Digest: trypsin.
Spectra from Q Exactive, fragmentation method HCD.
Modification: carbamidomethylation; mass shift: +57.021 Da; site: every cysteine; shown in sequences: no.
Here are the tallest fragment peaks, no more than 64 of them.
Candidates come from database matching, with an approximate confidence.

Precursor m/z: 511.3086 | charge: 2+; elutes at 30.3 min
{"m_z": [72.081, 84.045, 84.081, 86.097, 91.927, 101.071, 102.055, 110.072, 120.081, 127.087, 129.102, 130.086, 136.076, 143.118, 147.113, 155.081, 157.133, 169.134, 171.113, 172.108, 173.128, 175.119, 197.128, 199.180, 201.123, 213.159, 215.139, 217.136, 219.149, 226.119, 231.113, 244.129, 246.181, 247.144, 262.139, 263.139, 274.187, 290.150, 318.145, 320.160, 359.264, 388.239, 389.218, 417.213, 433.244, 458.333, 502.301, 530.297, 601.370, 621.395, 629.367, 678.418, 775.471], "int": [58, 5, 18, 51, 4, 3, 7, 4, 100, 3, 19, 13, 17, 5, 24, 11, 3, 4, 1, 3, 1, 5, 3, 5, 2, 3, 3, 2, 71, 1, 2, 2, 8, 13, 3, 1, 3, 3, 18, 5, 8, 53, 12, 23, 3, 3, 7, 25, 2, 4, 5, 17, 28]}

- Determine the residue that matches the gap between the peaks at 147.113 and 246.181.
  Difference 99.068, in line with valine (V) (residue mass 99.068).

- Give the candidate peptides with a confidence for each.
  VFPGYVLVK [0.99]

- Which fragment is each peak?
  72.081 (V immonium) | 84.081 (K-NH3 immonium) | 86.097 (L/I immonium) | 120.081 (F immonium) | 127.087 (int(PG-CO)) | 129.102 (y1-H2O) | 130.086 (y1-NH3) | 136.076 (Y immonium) | 147.113 (y1) | 155.081 (int(PG)) | 213.159 (int(VL)) | 219.149 (a2) | 246.181 (y2) | 247.144 (b2) | 263.139 (int(YV)) | 318.145 (int(PGY)) | 320.160 (int(GYV)) | 359.264 (y3) | 388.239 (y7++) | 417.213 (int(PGYV)) | 433.244 (int(GYVL)) | 458.333 (y4) | 502.301 (precursor-H2O++) | 530.297 (int(PGYVL)) | 621.395 (y5) | 629.367 (int(PGYVLV)) | 678.418 (y6) | 775.471 (y7)

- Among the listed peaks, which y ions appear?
  y1, y2, y3, y4, y5, y6 and y7.

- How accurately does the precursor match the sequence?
  The theoretical value, m/z 511.3077, yields a relative error of +1.8 ppm.